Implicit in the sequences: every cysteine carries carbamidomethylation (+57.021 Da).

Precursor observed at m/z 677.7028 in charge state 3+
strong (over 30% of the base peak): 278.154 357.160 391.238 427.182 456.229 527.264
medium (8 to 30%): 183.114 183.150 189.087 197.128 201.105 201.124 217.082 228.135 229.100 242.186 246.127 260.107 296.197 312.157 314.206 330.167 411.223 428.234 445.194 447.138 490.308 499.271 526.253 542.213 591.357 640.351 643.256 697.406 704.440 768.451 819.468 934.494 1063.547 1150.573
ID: LKPMQVALSEDDLTVLMK, probability 99%
PTMs: none; Chemical formula: C89H155N21O28S2; Precursor error: +3.6 ppm; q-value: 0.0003; From protein: Intermembrane lipid transfer protein VPS13C (VPS13C, Q709C8); Residues: 1863-1880; Observed mass: 2030.087 Da
Fragment matches: b2 at 242.19, y2 at 278.15, internal LTV-H2O at 296.20, internal LSE-H2O at 312.16, internal LTV at 314.21, internal LSE at 330.17, internal PMQ at 357.16, y3 at 391.24, internal LSED at 445.19, internal SEDD at 447.14, internal PMQV at 456.23, y4 at 490.31, internal PMQVA at 527.26, y5 at 591.36, internal PMQVAL at 640.35, b6 at 697.41, y6 at 704.44, b7 at 768.45, y7 at 819.47, y8 at 934.49, y9 at 1063.55, y10 at 1150.57

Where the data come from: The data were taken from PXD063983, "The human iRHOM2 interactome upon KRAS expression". The sample material stems from Homo sapiens. Recorded for this sample: material: cells (anti-HA immunoprecipitate); genotype: empty vector; treatment: GFP control; medium: DMEM high glucose with 10% FBS; extract: anti-HA pull-down, on-bead tryptic digest. Proteins were subjected to digestion with trypsin. These are HCD spectra acquired on Q Exactive.